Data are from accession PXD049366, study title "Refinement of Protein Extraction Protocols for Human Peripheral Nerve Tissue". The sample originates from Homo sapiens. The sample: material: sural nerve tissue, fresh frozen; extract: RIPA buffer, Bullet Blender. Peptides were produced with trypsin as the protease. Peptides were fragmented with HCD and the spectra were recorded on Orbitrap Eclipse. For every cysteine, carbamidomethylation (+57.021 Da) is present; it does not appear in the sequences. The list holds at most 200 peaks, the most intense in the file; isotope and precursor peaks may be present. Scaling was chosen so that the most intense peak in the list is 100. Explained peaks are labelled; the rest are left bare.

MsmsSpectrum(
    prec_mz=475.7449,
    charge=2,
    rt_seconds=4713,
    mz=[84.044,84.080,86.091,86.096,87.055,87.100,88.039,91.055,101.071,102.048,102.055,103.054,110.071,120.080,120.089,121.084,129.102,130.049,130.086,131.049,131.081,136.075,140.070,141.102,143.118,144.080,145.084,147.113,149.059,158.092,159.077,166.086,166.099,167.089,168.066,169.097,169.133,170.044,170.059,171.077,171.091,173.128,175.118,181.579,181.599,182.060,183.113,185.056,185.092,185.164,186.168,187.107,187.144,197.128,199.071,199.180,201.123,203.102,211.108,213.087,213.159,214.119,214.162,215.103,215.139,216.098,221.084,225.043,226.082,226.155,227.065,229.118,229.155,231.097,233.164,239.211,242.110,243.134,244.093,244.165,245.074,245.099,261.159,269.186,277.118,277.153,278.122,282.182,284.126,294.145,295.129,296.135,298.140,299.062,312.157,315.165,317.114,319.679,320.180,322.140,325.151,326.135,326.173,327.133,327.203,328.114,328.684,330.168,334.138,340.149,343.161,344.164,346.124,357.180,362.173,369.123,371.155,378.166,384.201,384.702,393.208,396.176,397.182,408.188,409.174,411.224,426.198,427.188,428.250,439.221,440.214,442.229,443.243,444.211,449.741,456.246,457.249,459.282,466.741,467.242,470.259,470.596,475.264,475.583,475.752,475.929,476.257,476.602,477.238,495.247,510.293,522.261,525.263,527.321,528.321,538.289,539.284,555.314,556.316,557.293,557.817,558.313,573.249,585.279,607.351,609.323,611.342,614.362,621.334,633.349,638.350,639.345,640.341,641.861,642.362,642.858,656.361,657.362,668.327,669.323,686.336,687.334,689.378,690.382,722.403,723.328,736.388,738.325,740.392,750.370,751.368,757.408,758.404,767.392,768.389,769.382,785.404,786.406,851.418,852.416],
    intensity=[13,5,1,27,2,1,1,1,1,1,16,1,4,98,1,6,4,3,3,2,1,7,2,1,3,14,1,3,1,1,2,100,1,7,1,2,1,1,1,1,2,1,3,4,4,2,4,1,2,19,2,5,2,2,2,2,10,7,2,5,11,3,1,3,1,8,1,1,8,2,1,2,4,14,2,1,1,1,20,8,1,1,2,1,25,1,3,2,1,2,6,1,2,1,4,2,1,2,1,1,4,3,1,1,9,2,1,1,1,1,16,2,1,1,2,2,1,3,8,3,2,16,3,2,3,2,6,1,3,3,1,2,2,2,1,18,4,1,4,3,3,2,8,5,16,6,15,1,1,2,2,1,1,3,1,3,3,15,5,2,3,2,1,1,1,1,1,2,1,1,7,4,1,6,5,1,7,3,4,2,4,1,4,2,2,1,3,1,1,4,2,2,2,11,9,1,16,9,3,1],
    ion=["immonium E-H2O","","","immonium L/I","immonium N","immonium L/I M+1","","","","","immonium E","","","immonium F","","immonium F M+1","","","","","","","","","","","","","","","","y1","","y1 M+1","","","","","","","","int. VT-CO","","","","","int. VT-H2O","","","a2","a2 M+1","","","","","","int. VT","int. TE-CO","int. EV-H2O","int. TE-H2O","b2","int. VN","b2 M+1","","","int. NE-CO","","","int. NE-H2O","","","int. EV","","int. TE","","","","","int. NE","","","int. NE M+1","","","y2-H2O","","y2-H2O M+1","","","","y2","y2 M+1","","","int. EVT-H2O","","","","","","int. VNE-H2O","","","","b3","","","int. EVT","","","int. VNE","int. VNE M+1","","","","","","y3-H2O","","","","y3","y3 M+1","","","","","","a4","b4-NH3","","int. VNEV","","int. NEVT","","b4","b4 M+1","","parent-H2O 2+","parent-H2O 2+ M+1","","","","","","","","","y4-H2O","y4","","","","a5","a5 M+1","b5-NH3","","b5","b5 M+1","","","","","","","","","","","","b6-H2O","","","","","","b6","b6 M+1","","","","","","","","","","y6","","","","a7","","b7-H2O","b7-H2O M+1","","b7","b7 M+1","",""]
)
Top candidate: LVNEVTEF
Chance of being right: 99%
Modifications: none
Calculated mass: 949.4757 Da
Mass error: -0.4 ppm
Cleavages seen: 6 of 7
Source protein: Albumin (ALB, P02768)
Position in protein: 66-73
Specificity: one end was not made by the enzyme
Order not fixed by the main ion series: L1-V2